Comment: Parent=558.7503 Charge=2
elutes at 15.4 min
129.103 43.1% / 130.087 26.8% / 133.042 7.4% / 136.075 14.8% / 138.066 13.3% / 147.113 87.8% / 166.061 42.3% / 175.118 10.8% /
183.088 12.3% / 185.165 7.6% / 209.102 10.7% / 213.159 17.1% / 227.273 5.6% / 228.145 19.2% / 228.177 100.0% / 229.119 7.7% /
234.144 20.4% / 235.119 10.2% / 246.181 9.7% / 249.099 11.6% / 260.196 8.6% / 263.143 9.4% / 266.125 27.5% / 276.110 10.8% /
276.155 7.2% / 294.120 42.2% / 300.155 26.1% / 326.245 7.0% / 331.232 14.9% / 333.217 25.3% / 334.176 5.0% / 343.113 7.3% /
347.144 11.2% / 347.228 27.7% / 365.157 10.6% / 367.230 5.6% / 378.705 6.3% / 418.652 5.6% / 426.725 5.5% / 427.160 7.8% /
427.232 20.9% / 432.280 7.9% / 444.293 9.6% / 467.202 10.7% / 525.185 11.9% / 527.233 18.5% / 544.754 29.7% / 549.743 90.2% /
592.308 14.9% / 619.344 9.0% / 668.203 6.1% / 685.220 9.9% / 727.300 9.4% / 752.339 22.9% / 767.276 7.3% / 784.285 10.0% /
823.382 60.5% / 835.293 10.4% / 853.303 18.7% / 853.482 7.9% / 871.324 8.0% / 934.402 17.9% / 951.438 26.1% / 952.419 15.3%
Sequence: (+27.99)-HQAC(+57.02)C(+57.02)VSVK, probability 0.90
Error: +0.8 ppm; Cleavages seen: 8 of 8; From protein: Beta-defensin (A0A3Q2HBB8); Location: 68-76; Order taken from the database: none
Peak identities: {"y1-H2O": 129.103, "y1-NH3": 130.087, "immonium C(cam)": 133.042, "a1": 138.066, "y1": 147.113, "b1": 166.061, "y2": 246.181, "a2": 266.125, "b2-H2O": 276.110, "b2": 294.120, "y3": 333.217, "b5++": 343.113, "b3-H2O": 347.144, "b3": 365.157, "b7-H2O++": 427.160, "y4": 432.280, "b4": 525.185, "prec-H2O++": 549.743, "y5": 592.308, "b5": 685.220, "y6": 752.339, "b6": 784.285, "y7": 823.382, "b7-H2O": 853.303, "b7": 871.324, "y8-NH3": 934.402, "y8": 951.438}

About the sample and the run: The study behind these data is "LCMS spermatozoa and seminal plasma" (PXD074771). Material from Equus caballus was analysed. Conditions of this sample: material: spermatozoa (semen pellet). Cleavage enzyme: trypsin. Spectra from Q Exactive HF, fragmentation method HCD.